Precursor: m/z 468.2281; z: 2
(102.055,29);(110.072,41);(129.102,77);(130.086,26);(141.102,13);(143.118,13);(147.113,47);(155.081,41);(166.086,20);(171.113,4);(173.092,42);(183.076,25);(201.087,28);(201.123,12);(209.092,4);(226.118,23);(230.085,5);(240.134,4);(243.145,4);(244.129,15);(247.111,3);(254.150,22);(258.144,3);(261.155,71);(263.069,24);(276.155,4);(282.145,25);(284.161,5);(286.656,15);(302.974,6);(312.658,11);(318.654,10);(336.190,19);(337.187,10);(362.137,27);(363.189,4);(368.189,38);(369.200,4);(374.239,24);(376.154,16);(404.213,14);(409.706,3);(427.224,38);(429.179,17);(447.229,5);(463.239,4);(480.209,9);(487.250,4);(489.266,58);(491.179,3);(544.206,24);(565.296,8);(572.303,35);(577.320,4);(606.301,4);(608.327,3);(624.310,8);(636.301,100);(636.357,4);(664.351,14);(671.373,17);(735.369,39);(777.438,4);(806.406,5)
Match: EAVM[+15.9949]DINK, very strong, 99%
Molecular formula: C38H66N10O15S | Explained intensity: 71% | Source protein: Vitamin K-dependent protein S (PROS1, P07225) | Residues: 402-409 | Organism: Homo sapiens | Measured neutral mass: 934.442 Da
Assignments:
102.055,a1
129.102,y1-H2O
130.086,y1-NH3
143.118,int(AV-CO)
147.113,y1
171.113,int(AV)
173.092,a2
183.076,b2-H2O
201.087,b2
243.145,y2-H2O
244.129,y2-NH3
247.111,int(VM[+15.9949])
261.155,y2
263.069,int(M[+15.9949]D)
282.145,b3-H2O
286.656,y5-CH4SO^2+
318.654,y5^2+
336.190,y6-CH4SO^2+
362.137,int(VM[+15.9949]D)
368.189,y6^2+
374.239,y3
376.154,int(M[+15.9949]DI)
429.179,b4-H2O
489.266,y4
544.206,b5-H2O
572.303,y5-CH4SO
636.301,y5
671.373,y6-CH4SO
735.369,y6
806.406,y7

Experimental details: The sample originates from Homo sapiens. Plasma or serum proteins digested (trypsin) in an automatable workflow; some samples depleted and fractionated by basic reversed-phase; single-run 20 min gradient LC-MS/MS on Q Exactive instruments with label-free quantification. Conditions of this sample: extract: depleted plasma, basic reversed-phase peptide fraction; fraction: 7. Enzymatic digestion was performed using trypsin. Fragmentation type: HCD.